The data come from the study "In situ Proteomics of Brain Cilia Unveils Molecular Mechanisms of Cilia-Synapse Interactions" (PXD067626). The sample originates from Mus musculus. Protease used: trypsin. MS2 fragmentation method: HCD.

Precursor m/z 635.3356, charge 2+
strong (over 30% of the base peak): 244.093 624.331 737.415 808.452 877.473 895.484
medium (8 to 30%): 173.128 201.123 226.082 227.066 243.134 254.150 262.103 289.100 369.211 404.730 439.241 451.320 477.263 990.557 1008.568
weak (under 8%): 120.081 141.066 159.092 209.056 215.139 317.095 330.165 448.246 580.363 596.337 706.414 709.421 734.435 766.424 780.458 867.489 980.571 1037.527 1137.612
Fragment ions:
  262.103 y2
  477.263 b2
  624.331 b3
  737.415 b4
  808.452 b5
  895.484 b6
  1008.568 b7
  1137.612 b8
  244.093 y2-H2O
  877.473 b6-H2O
  990.557 b7-H2O
  596.337 a3
  709.421 a4
  780.458 a5
  867.489 a6
  980.571 a7
  173.128 SL-CO internal
  201.123 SL internal
  215.139 LE-CO internal
  243.134 LE internal
  330.165 SLE internal
  120.081 imm. F
Proposed peptides:
- (tmtpro)-GDFLASLEN	very high, 99%
PTMs: a TMTpro tag on the N-terminus | Formula: C50[13C]7H89N11[15N]2O19 | Theoretical neutral mass: 1268.6573 Da | Error: -0.5 ppm | Intensity explained: 79% | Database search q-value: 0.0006 | Protein's organism: Mus musculus | Cleavage: one end was not made by the enzyme